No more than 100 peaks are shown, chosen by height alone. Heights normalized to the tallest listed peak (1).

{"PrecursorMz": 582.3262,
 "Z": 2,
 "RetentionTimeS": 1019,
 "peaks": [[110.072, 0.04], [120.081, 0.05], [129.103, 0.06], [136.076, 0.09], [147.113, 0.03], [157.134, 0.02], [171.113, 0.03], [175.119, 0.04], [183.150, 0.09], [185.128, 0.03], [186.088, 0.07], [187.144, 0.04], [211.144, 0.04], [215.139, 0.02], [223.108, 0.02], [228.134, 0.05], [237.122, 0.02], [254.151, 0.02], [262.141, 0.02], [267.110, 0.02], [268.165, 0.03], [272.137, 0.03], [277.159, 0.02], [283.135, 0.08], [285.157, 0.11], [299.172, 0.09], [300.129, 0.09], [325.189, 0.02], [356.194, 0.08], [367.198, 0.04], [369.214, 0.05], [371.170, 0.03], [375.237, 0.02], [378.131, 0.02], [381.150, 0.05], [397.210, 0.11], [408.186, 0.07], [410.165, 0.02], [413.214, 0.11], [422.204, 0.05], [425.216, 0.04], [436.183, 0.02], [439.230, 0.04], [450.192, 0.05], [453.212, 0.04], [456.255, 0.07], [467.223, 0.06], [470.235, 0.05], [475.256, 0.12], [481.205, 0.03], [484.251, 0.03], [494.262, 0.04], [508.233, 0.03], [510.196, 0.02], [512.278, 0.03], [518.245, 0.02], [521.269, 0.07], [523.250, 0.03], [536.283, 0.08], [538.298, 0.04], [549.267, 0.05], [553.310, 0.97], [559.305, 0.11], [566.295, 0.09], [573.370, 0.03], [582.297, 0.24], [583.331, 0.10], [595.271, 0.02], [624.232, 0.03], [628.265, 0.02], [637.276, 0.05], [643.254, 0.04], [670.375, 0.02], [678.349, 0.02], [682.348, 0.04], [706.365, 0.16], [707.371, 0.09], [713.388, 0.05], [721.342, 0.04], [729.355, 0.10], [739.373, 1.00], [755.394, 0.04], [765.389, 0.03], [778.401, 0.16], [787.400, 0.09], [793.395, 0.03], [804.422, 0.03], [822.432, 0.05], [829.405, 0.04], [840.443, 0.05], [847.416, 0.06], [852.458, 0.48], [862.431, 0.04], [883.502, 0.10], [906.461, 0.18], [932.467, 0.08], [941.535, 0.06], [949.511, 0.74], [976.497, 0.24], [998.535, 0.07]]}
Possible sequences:
1) ITPLGEPPSPR, 99%
Modified residues: none
Molecular formula: C52H86N14O16
Explained intensity: 47%
Backbone bonds with an ion: 7 of 10
Protein match: Serine/threonine-protein phosphatase (PPAR00522_LOCUS13700, A0A7S0V3D6)
Location: 99-109
Order not shown by the fragments: I1-T2, P8-P10
Annotation: y1 at 175.119, y4 at 456.255, y5 at 553.310, y5++ at 277.159, y6 at 682.348, y7 at 739.373, y8 at 852.458, y9 at 949.511, y9++ at 475.256, b2 at 215.139, y4-NH3 at 439.230, y5-NH3 at 536.283, a2 at 187.144, int LG at 171.113, int PL-CO at 183.150, int PL at 211.144, int PLG at 268.165, int TPLG at 369.214, int PLGE at 397.210, int PLGEP at 494.262

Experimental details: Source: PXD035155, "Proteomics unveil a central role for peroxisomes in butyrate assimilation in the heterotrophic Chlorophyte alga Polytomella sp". Sample: Polytomella sp. SAG 198.80. Conditions of this sample: strain: SAG 198.80; material: cells; medium: HAP medium with acetate (1 gC/L); time: exponential growth phase. The proteins underwent trypsin digestion. Acquired on Q Exactive HF.